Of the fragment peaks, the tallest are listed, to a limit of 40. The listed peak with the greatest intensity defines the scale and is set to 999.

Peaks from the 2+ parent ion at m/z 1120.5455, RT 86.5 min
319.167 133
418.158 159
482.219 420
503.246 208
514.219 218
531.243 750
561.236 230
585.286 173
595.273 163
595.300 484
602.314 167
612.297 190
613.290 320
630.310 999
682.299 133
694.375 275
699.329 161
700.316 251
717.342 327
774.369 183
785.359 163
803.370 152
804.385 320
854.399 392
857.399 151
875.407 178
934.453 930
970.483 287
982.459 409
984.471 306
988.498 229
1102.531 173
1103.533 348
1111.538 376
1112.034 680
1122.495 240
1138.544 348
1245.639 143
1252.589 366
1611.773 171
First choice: DGTVPFWTFGGSAIASDEQVR (probable, 90%)
Modifications: none | Calculated mass: 2239.0546 Da | Error: +9.8 ppm | Backbone bonds with an ion: 5 of 20 | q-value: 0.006 | Neutral mass: 2239.076 Da | Order not shown by the fragments: D1-V4, P5-W7, T8-F9, G10-S12, A13-I14, A15-R21
Marked peaks: 804.385 [y7], 988.498 [y9], 595.300 [y12(2+)], 934.453 [y17(2+)], 803.370 [b7], 970.483 [y9-18], 785.359 [b7-18], 1111.538 [p-18(2+)], 1112.034 [p-17(2+)]

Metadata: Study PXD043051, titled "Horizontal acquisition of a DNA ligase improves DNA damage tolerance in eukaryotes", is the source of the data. In terms of species, the sample is from Adineta vaga. Digestion of the proteins employed trypsin. The mass spectrometer used for acquisition was timsTOF Pro.